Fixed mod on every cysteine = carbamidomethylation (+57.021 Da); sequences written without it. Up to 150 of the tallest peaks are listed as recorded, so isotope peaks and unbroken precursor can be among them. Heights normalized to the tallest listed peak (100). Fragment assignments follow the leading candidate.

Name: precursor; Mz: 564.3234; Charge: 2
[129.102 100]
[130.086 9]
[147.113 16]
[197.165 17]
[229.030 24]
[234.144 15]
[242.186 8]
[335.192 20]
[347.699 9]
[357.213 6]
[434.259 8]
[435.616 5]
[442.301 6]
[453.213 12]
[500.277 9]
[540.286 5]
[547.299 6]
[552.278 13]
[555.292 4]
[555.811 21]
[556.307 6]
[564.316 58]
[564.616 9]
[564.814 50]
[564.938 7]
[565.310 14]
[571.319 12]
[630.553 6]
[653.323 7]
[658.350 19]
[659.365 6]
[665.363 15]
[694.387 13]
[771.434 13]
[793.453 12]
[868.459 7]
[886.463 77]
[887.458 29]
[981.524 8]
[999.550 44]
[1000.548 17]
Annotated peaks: 129.102 [y1-H2O+] | 886.463 [y8+] | 999.550 [y9+] | 555.811 [prec-NH3++] | 335.192 [y3+] | 658.350 [y6+] | 1000.548 [y9+ iso1] | 147.113 [y1+] | 234.144 [y2+] | 771.434 [y7+] | 694.387 [b6+] | 793.453 [b7+] | 571.319 [y5+] | 500.277 [y9++] | 130.086 [y1-NH3+] | 347.699 [b6++] | 434.259 [y4+] | 242.186 [b2+] | 981.524 [b9+] | 868.459 [y8-H2O+] | 357.213 [b3+] | 556.307 [prec-NH3++ iso1]
Best match: KIDLSHVTSK - almost certain
Monoisotopic mass: 1126.6346 Da | Error: -2.1 ppm | Intensity explained: 61% | Source protein: Microtubule-associated protein 2 (MAP2, P11137) | Taxon: Homo sapiens

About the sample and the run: Species: Homo sapiens. The sample: material: frontal cortex; clinical group: Alzheimer's disease. Digest: trypsin. Fragmentation by HCD; spectra measured on Orbitrap Eclipse.